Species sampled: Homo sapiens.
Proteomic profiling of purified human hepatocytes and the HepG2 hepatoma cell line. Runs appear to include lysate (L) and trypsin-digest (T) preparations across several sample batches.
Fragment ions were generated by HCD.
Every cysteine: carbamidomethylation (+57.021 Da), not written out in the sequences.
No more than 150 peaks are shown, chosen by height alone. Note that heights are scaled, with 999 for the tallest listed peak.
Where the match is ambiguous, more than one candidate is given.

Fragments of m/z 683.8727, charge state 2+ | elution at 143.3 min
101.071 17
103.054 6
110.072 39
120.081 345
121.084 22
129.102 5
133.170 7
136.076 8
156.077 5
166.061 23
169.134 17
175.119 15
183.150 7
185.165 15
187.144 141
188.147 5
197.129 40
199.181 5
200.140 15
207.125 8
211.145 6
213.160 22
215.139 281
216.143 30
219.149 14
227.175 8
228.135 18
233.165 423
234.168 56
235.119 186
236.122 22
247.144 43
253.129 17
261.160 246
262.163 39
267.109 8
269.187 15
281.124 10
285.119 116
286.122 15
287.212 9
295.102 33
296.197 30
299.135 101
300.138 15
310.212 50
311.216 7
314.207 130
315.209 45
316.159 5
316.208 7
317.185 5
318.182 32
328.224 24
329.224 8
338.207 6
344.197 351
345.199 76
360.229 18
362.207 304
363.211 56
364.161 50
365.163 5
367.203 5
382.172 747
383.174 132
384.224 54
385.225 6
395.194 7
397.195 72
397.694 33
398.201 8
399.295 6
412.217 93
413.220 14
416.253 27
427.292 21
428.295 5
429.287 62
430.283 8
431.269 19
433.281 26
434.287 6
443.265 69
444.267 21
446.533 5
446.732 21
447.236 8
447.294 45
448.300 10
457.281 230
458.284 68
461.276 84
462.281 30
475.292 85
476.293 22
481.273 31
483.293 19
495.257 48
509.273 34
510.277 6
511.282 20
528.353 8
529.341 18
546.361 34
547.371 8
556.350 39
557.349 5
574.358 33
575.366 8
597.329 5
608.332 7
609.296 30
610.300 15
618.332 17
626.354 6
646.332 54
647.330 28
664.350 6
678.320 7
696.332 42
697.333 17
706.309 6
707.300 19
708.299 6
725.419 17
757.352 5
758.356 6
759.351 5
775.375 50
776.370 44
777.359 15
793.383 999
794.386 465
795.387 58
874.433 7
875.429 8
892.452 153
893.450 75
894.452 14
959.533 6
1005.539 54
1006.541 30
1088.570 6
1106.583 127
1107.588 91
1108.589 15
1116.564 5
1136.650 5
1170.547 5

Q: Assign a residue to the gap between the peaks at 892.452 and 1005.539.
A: The observed gap, 113.087, agrees with the residue mass of leucine or isoleucine (L/I), 113.084.

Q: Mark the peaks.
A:
* 285.12 = y2+
* 382.17 = y3+
* 495.26 = y4+
* 609.30 = y5+
* 696.33 = y6+
* 793.38 = y7+
* 397.20 = y7++
* 892.45 = y8+
* 446.73 = y8++
* 1005.54 = y9+
* 1106.58 = y10+
* 261.16 = b2+
* 362.21 = b3+
* 475.29 = b4+
* 574.36 = b5+
* 267.11 = y2-H2O+
* 364.16 = y3-H2O+
* 678.32 = y6-H2O+
* 775.38 = y7-H2O+
* 874.43 = y8-H2O+
* 875.43 = y8-NH3+
* 1088.57 = y10-H2O+
* 344.20 = b3-H2O+
* 457.28 = b4-H2O+
* 556.35 = b5-H2O+
* 233.17 = a2+
* 447.29 = a4+
* 546.36 = a5+
* 169.13 = internal VP-CO
* 183.15 = internal LP-CO
* 185.17 = internal LV-CO
* 187.14 = internal IT-CO
* 197.13 = internal VP
* 200.14 = internal NL-CO
* 207.13 = internal PH-CO
* 211.15 = internal LP
* 213.16 = internal LV
* 215.14 = internal IT
* 228.14 = internal NL
* 235.12 = internal PH
* 281.12 = internal PSN-H2O
* 296.20 = internal TLV-H2O
* 299.14 = internal PSN
* 310.21 = internal LVP
* 314.21 = internal TLV
* 328.22 = internal ITL
* 398.20 = internal VPSN
* 412.22 = internal PSNL
* 427.29 = internal ITLV
* 509.27 = internal PSNLP
* 646.33 = internal PSNLPH
* 110.07 = imm H
* 120.08 = imm F
* 121.08 = imm F M+1
* 188.15 = internal IT-CO M+1
* 216.14 = internal IT M+1
* 234.17 = a2+ M+1
* 236.12 = internal PH M+1
* 262.16 = b2+ M+1
* 286.12 = y2+ M+1
* 300.14 = internal PSN M+1
* 311.22 = internal LVP M+1
* 315.21 = internal TLV M+1
* 329.22 = internal ITL M+1
* 345.20 = b3-H2O+ M+1
* 363.21 = b3+ M+1
* 365.16 = y3-H2O+ M+1
* 383.17 = y3+ M+1
* 397.69 = y7++ M+1
* 413.22 = internal PSNL M+1
* 428.30 = internal ITLV M+1
* 447.24 = y8++ M+1
* 448.30 = a4+ M+1
* 458.28 = b4-H2O+ M+1
* 476.29 = b4+ M+1
* 510.28 = internal PSNLP M+1
* 557.35 = b5-H2O+ M+1
* 575.37 = b5+ M+1
* 610.30 = y5+ M+1
* 647.33 = internal PSNLPH M+1
* 697.33 = y6+ M+1
* 794.39 = y7+ M+1
* 795.39 = y7+ M+2
* 893.45 = y8+ M+1
* 894.45 = y8+ M+2
* 1006.54 = y9+ M+1
* 1107.59 = y10+ M+1
* 1108.59 = y10+ M+2

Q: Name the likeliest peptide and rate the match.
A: FITLVPSNLPHE, probability 0.99

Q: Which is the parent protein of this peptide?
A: Cytochrome P450 2E1 (CYP2E1, P05181), residues 360 to 371.

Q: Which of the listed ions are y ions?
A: y2, y3, y4, y5, y6, y7, y8, y9 and y10.